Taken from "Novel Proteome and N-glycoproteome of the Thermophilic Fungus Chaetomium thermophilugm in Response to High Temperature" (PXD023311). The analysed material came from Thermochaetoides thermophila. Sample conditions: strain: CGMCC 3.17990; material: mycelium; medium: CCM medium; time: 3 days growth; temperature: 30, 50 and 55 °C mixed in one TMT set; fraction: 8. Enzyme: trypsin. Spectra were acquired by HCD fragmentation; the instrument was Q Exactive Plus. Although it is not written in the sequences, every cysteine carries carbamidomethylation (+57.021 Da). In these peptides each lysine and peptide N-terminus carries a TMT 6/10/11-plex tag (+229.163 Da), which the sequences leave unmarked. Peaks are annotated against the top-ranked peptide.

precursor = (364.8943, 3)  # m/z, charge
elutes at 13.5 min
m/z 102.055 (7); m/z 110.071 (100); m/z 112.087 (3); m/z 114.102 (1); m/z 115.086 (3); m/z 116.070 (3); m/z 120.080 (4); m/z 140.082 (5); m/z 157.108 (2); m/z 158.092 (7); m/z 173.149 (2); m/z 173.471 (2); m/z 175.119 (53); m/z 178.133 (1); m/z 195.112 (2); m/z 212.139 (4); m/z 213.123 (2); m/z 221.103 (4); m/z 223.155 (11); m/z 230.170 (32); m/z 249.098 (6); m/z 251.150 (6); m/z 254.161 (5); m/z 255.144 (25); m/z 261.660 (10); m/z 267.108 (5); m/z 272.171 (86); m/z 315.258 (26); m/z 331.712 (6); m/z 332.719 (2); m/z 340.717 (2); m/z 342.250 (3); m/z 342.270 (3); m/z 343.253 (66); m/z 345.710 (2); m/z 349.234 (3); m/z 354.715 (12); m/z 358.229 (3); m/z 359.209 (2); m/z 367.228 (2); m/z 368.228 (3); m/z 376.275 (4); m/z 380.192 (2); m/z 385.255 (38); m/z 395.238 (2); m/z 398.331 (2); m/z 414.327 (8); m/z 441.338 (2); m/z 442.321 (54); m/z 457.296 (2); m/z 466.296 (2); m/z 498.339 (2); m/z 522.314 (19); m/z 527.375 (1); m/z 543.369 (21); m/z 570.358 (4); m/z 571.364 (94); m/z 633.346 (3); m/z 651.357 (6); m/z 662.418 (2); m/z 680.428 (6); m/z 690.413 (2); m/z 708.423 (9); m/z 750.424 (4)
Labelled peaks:
- y1, 175.119
- y2, 272.171
- y3, 385.255
- y4, 522.314
- y4 2+, 261.660
- y5, 651.357
- y6, 750.424
- b1, 343.253
- b2, 442.321
- b3, 571.364
- b4, 708.423
- b4 2+, 354.715
- y1-H2O, 157.108
- y1-NH3, 158.092
- y2-H2O, 254.161
- y2-NH3, 255.144
- y3-NH3, 368.228
- y5-H2O, 633.346
- b4-H2O, 690.413
- b4-H2O 2+, 345.710
- a1, 315.258
- a2, 414.327
- a3, 543.369
- a4, 680.428
- int(HI-CO), 223.155
- int(EH-H2O), 249.098
- int(HI), 251.150
- int(EH), 267.108
- int(EHI), 380.192
- immonium E, 102.055
- immonium H, 110.071
- immonium R-NH3, 112.087
- tag ion, 230.170
ID: IVEHIPR
Match confidence: 0.99
Modifications: only the fixed ones
Precursor error: -4.0 ppm
Bonds covered: 6 of 6
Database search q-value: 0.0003
Species: Chaetomium thermophilum
Neutral mass: 1091.661 Da
Order not shown by the fragments: none